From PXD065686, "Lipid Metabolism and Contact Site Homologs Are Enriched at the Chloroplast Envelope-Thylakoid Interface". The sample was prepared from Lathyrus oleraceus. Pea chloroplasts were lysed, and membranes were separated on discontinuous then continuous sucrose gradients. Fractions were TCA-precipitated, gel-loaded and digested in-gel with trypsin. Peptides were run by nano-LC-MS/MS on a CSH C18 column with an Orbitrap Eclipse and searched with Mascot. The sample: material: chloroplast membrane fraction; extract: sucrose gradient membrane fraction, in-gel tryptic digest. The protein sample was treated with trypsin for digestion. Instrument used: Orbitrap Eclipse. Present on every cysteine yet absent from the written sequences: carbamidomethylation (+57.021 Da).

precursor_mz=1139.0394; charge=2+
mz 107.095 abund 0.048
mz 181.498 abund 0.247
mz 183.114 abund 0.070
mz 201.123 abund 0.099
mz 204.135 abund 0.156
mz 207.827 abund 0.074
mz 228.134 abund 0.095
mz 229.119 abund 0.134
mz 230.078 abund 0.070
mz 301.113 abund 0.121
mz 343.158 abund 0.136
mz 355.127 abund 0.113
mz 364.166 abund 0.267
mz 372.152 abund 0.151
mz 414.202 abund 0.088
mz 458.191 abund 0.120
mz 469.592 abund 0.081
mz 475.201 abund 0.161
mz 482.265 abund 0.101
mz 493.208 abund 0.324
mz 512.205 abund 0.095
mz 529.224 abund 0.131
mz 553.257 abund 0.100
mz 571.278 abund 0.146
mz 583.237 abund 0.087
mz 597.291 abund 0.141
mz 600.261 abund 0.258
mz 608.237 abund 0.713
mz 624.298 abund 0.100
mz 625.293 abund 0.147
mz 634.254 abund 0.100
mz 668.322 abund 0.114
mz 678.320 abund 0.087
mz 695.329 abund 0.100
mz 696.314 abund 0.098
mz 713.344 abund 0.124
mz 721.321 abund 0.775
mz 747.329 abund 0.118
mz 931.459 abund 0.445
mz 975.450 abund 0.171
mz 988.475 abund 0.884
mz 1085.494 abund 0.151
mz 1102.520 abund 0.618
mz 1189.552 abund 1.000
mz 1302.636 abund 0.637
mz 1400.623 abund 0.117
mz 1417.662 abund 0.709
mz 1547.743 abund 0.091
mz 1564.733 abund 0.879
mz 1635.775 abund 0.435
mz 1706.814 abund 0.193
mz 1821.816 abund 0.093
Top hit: LDLNDAAFDLSNGPILDECGK (prob. 0.99)
Modifications: only the fixed ones; Formula: C97H153N25O36S; Theoretical neutral mass: 2276.0631 Da; Mass error: +0.5 ppm; From protein: LOW protein: ammonium transporter 1-like protein (KIW84_063833, A0A9D4WAW3); Organism: Pisum sativum; Residues whose order the peaks leave open: L1-D2, L3-N4, P14-I15, G20-K21
Interpreted peaks: y2 = 204.14, y3 = 364.17, y4 = 493.21, y5 = 608.24, y6 = 721.32, y8 = 931.46, y9 = 988.48, y10 = 1102.52, y11 = 1189.55, y12 = 1302.64, y13 = 1417.66, y14 = 1564.73, y15 = 1635.78, y16 = 1706.81, y17 = 1821.82, b2 = 229.12, b5 = 571.28, b7 = 713.34, b9 = 975.45, y4-H2O = 475.20, y10-NH3 = 1085.49, y13-NH3 = 1400.62, b5-H2O = 553.26, b6-H2O = 624.30, b6-NH3 = 625.29, b7-H2O = 695.33, b7-NH3 = 696.31, a2 = 201.12, internal LN = 228.13, internal ND = 230.08, internal NDA = 301.11, internal NDAA = 372.15, internal LNDA = 414.20, internal DLND = 458.19